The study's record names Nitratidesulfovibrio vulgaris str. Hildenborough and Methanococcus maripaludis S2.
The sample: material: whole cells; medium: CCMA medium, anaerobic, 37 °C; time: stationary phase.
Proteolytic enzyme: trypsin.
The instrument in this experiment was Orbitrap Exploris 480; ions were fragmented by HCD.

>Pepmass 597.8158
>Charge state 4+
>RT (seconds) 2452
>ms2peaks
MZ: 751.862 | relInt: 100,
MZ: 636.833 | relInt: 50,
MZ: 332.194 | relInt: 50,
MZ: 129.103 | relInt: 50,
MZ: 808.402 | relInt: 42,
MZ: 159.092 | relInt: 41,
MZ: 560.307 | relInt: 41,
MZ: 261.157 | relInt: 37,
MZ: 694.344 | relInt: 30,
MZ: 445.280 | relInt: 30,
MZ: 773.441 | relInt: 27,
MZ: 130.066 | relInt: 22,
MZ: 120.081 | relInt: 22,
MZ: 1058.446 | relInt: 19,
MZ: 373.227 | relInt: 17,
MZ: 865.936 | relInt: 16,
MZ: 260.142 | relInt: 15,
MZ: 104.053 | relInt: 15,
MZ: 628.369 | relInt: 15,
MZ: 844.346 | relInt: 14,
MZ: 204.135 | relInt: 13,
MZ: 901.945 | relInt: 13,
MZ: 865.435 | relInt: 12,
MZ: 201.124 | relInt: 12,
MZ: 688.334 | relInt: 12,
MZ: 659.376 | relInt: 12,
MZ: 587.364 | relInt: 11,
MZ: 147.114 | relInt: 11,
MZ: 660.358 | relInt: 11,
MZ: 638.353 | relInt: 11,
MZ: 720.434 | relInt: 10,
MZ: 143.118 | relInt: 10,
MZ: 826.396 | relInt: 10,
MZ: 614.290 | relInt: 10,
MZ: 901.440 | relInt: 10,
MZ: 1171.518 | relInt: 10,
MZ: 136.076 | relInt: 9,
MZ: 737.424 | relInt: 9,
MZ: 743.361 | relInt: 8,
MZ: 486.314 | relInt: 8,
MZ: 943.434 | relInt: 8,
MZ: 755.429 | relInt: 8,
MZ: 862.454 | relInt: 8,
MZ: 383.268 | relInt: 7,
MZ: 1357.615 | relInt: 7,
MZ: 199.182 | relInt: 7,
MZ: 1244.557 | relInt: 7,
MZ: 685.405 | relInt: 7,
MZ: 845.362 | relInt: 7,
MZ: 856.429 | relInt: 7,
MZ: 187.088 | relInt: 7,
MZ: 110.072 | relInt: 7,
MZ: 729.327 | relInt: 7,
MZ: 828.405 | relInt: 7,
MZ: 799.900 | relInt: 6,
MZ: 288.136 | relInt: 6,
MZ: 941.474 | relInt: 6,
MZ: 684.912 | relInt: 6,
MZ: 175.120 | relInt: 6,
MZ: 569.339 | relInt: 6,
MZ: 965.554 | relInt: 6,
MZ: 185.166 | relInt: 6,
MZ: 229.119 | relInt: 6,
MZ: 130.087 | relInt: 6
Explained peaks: 751.86 (y14^2+) | 636.83 (y12^2+) | 332.19 (y4) | 129.10 (y1-18) | 808.40 (y15^2+) | 159.09 (imm W) | 560.31 (y6) | 261.16 (y3) | 694.34 (y13^2+) | 445.28 (y5) | 773.44 (b6) | 373.23 (b3) | 865.94 (b14^2+ isotope) | 260.14 (b2) | 104.05 (imm M) | 204.14 (y2) | 901.95 (y16^2+ isotope) | 865.44 (b14^2+) | 201.12 (int. LD-28) | 659.38 (y7) | 587.36 (b5) | 147.11 (y1) | 901.44 (y16^2+) | 486.31 (b4) | 755.43 (b6-18) | 856.43 (b14-18^2+) | 288.14 (int. TW) | 229.12 (int. LD) | 130.09 (y1-17)
Best hit: MKLITWLDDLRNDDVDIAGGK, probability 0.99
Modified residues: none | Molecular formula: C104H170N28O34S | Calculated monoisotopic mass: 2387.2155 Da | Share of listed intensity explained: 68% | Bond coverage: 15 of 20 | Protein match: Phosphoenolpyruvate synthase (ppsA, Q6LY97) | Location: 1-21 | Precursor neutral mass: 2387.234 Da